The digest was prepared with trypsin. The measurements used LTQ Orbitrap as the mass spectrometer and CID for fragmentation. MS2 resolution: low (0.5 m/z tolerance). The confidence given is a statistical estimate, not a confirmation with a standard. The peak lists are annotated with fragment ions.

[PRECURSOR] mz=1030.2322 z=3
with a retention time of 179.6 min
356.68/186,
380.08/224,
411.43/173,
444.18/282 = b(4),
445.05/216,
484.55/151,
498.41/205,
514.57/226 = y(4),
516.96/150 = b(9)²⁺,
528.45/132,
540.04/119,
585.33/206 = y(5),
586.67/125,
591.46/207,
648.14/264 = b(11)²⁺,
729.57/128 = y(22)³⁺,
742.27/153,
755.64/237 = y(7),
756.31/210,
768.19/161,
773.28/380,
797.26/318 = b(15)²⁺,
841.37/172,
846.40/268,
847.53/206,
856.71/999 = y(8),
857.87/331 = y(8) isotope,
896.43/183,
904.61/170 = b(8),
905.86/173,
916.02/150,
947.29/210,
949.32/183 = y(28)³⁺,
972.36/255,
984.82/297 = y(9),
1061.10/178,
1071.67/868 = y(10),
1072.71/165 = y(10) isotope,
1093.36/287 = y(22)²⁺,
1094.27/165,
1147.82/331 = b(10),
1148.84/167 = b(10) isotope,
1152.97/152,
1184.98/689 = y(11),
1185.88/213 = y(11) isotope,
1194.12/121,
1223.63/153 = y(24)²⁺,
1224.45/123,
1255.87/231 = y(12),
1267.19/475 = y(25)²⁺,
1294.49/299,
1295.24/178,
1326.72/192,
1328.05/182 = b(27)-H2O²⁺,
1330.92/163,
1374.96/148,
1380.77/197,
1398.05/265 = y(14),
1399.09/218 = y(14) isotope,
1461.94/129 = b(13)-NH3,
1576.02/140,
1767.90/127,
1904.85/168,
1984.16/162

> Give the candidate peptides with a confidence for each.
{"[+42.0106]-SDQALSFLKDFLAGGVAAAISKTAVAPIER": "99%"}

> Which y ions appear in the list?
y4, y5, y7, y8, y9, y10, y11, y12, y14, y22, y24, y25 and y28.

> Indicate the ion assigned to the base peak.
The peak at m/z 856.71 is assigned to y(8), which represents the last 8 residues (TAVAPIER), charge 1+.

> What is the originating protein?
ADP/ATP translocase 1 (SLC25A4, P02722), residues 2 to 31.

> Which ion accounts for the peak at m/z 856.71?
Ion y(8) is the peak at m/z 856.71: the last 8 residues (TAVAPIER), charge 1+.